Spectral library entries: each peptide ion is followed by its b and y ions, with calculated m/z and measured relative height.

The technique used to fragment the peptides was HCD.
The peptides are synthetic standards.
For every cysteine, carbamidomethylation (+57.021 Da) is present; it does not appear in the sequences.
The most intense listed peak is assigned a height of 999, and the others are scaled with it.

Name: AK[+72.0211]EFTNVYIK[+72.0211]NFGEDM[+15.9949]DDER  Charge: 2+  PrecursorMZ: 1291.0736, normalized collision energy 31
- mz: 175.119, int: 539 y1
- mz: 272.160, int: 999 b2
- mz: 304.162, int: 702 y2
- mz: 401.203, int: 612 b3
- mz: 419.188, int: 232 y3
- mz: 548.271, int: 177 b4
- mz: 649.319, int: 170 b5
- mz: 681.251, int: 127 y5
- mz: 763.362, int: 123 b6
- mz: 796.278, int: 254 y6
- mz: 860.362, int: 53 y13^2
- mz: 862.430, int: 697 b7
- mz: 893.438, int: 139 b14^2
- mz: 982.342, int: 343 y8
- mz: 1025.494, int: 201 b8
- mz: 1129.410, int: 304 y9
- mz: 1243.453, int: 617 y10
- mz: 1255.555, int: 36 y19^2
- mz: 1443.569, int: 258 y11
- mz: 1452.737, int: 108 b11
- mz: 1556.653, int: 327 y12
- mz: 1656.827, int: 337 b13
- mz: 1719.717, int: 429 y13

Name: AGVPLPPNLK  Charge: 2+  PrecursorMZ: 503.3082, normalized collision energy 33
- mz: 129.066, int: 18 b2
- mz: 147.113, int: 25 y1
- mz: 228.134, int: 36 b3
- mz: 260.197, int: 14 y2
- mz: 284.676, int: 103 y5^2
- mz: 325.187, int: 14 b4
- mz: 341.218, int: 9 y6^2
- mz: 374.240, int: 11 y3
- mz: 389.745, int: 78 y7^2
- mz: 439.279, int: 10 y8^2
- mz: 471.293, int: 64 y4
- mz: 535.324, int: 3 b6
- mz: 568.345, int: 999 y5
- mz: 632.377, int: 17 b7
- mz: 681.429, int: 58 y6
- mz: 778.482, int: 182 y7

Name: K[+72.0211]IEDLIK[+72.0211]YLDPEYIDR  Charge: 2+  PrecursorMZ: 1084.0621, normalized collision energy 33
- mz: 175.119, int: 259 y1
- mz: 290.146, int: 38 y2
- mz: 314.207, int: 173 b2
- mz: 403.230, int: 47 y3
- mz: 443.250, int: 94 b3
- mz: 558.277, int: 202 b4
- mz: 566.293, int: 49 y4
- mz: 671.361, int: 107 b5
- mz: 792.389, int: 999 y6
- mz: 907.416, int: 130 y7
- mz: 1020.500, int: 115 y8
- mz: 1183.563, int: 205 y9
- mz: 1383.679, int: 178 y10
- mz: 1496.763, int: 92 y11
- mz: 1609.847, int: 30 y12
- mz: 1724.874, int: 38 y13
- mz: 1853.917, int: 32 y14

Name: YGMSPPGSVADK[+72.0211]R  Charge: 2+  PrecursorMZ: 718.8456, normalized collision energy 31
- mz: 175.119, int: 200 y1
- mz: 221.092, int: 178 b2
- mz: 352.133, int: 108 b3
- mz: 375.235, int: 392 y2
- mz: 439.165, int: 64 b4
- mz: 451.241, int: 211 y8^2
- mz: 490.262, int: 18 y3
- mz: 499.767, int: 999 y9^2
- mz: 536.217, int: 41 b5
- mz: 543.283, int: 63 y10^2
- mz: 561.299, int: 51 y4
- mz: 633.270, int: 14 b6
- mz: 637.314, int: 15 y12^2
- mz: 660.367, int: 89 y5
- mz: 690.292, int: 5 b7
- mz: 747.400, int: 42 y6
- mz: 804.421, int: 189 y7
- mz: 901.474, int: 535 y8
- mz: 947.429, int: 5 b10
- mz: 998.527, int: 524 y9
- mz: 1085.559, int: 124 y10
- mz: 1216.599, int: 5 y11

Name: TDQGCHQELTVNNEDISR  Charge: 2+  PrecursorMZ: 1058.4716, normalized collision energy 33
- mz: 175.119, int: 999 y1
- mz: 217.082, int: 796 b2
- mz: 345.140, int: 129 b3
- mz: 402.162, int: 226 b4
- mz: 490.262, int: 75 y4
- mz: 645.320, int: 181 y11^2

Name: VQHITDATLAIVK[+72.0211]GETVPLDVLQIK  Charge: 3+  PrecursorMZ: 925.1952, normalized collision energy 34
- mz: 147.113, int: 71 y1
- mz: 228.134, int: 25 b2
- mz: 260.197, int: 45 y2
- mz: 365.193, int: 67 b3
- mz: 388.255, int: 66 y3
- mz: 433.722, int: 17 b8^2
- mz: 478.277, int: 60 b4
- mz: 490.264, int: 78 b9^2
- mz: 501.340, int: 76 y4
- mz: 525.783, int: 85 b10^2
- mz: 582.325, int: 43 b11^2
- mz: 600.408, int: 75 y5
- mz: 694.352, int: 47 b6
- mz: 715.435, int: 46 y6
- mz: 765.389, int: 58 b7
- mz: 828.519, int: 29 y7
- mz: 866.437, int: 120 b8
- mz: 925.572, int: 999 y8
- mz: 979.521, int: 131 b9
- mz: 1024.640, int: 76 y9
- mz: 1050.558, int: 373 b10
- mz: 1125.688, int: 78 y10
- mz: 1163.642, int: 206 b11
- mz: 1254.730, int: 36 y11
- mz: 1262.710, int: 147 b12
- mz: 1311.752, int: 226 y12
- mz: 1511.868, int: 53 y13

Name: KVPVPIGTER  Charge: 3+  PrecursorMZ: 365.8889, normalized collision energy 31
- mz: 175.119, int: 330 y1
- mz: 212.650, int: 11 b4^2
- mz: 228.171, int: 45 b2
- mz: 261.176, int: 104 b5^2
- mz: 304.162, int: 50 y2
- mz: 325.223, int: 63 b3
- mz: 336.687, int: 64 y6^2
- mz: 405.209, int: 65 y3
- mz: 424.292, int: 583 b4
- mz: 461.274, int: 3 b9^2
- mz: 462.231, int: 999 y4
- mz: 484.282, int: 25 y9^2
- mz: 521.345, int: 187 b5
- mz: 575.315, int: 341 y5
- mz: 634.429, int: 4 b6
- mz: 672.367, int: 65 y6
- mz: 691.450, int: 2 b7

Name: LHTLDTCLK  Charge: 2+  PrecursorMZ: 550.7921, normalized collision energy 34
- mz: 147.113, int: 993 y1
- mz: 251.150, int: 999 b2
- mz: 260.197, int: 177 y2
- mz: 352.198, int: 149 b3
- mz: 375.197, int: 542 y6^2
- mz: 494.250, int: 281 y8^2
- mz: 521.275, int: 121 y4
- mz: 636.302, int: 188 y5
- mz: 681.357, int: 128 b6
- mz: 749.386, int: 285 y6
- mz: 850.434, int: 838 y7

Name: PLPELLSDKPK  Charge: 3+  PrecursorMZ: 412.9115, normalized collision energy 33
- mz: 147.113, int: 749 y1
- mz: 211.144, int: 475 b2
- mz: 244.166, int: 942 y2
- mz: 287.663, int: 88 y5^2
- mz: 372.261, int: 305 y3
- mz: 437.239, int: 569 b4
- mz: 487.287, int: 131 y4
- mz: 574.320, int: 999 y5
- mz: 687.404, int: 323 y6
- mz: 800.488, int: 239 y7

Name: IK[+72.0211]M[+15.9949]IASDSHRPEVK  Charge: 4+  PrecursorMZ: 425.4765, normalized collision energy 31
- mz: 147.113, int: 200 y1
- mz: 231.125, int: 84 b3^2
- mz: 236.642, int: 3 y4^2
- mz: 246.181, int: 253 y2
- mz: 284.828, int: 38 y7^3
- mz: 287.667, int: 16 b4^2
- mz: 314.207, int: 458 b2
- mz: 323.186, int: 49 b5^2
- mz: 352.181, int: 95 y9^3
- mz: 366.702, int: 32 b6^2
- mz: 375.860, int: 28 y10^3
- mz: 383.222, int: 136 y6^2
- mz: 426.738, int: 322 y7^2
- mz: 461.243, int: 357 b3
- mz: 467.731, int: 2 b8^2
- mz: 472.277, int: 73 y4
- mz: 484.251, int: 143 y8^2
- mz: 527.767, int: 999 y9^2
- mz: 529.272, int: 39 y13^3
- mz: 536.261, int: 2 b9^2
- mz: 563.286, int: 203 y10^2
- mz: 574.327, int: 296 b4
- mz: 614.311, int: 2 b10^2
- mz: 619.828, int: 39 y11^2
- mz: 628.378, int: 23 y5
- mz: 645.364, int: 9 b5
- mz: 765.437, int: 30 y6
- mz: 793.404, int: 2 y13^2
- mz: 852.469, int: 38 y7
- mz: 967.496, int: 7 y8

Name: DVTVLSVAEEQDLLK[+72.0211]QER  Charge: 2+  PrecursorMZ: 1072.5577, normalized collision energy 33
- mz: 175.119, int: 392 y1
- mz: 215.103, int: 146 b2
- mz: 304.162, int: 73 y2
- mz: 316.150, int: 358 b3
- mz: 415.219, int: 234 b4
- mz: 432.220, int: 250 y3
- mz: 528.303, int: 78 b5
- mz: 632.336, int: 326 y4
- mz: 745.420, int: 188 y5
- mz: 858.504, int: 413 y6
- mz: 973.531, int: 161 y7
- mz: 1101.590, int: 236 y8
- mz: 1230.632, int: 311 y9
- mz: 1359.675, int: 499 y10
- mz: 1430.712, int: 999 y11
- mz: 1529.781, int: 178 y12
- mz: 1616.813, int: 490 y13
- mz: 1729.897, int: 180 y14

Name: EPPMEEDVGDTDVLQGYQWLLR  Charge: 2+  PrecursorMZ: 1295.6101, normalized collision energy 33
- mz: 175.119, int: 489 y1
- mz: 227.103, int: 113 b2
- mz: 288.203, int: 235 y2
- mz: 324.155, int: 72 b3
- mz: 401.287, int: 136 y3
- mz: 455.196, int: 141 b4
- mz: 584.238, int: 116 b5
- mz: 587.366, int: 283 y4
- mz: 715.425, int: 233 y5
- mz: 878.488, int: 130 y6
- mz: 927.376, int: 111 b8
- mz: 935.510, int: 840 y7
- mz: 1063.568, int: 527 y8
- mz: 1176.652, int: 697 y9
- mz: 1231.089, int: 128 y21^2
- mz: 1275.721, int: 445 y10
- mz: 1390.748, int: 151 y11
- mz: 1491.795, int: 477 y12
- mz: 1606.822, int: 161 y13
- mz: 1663.844, int: 999 y14
- mz: 1762.912, int: 259 y15
- mz: 1877.939, int: 192 y16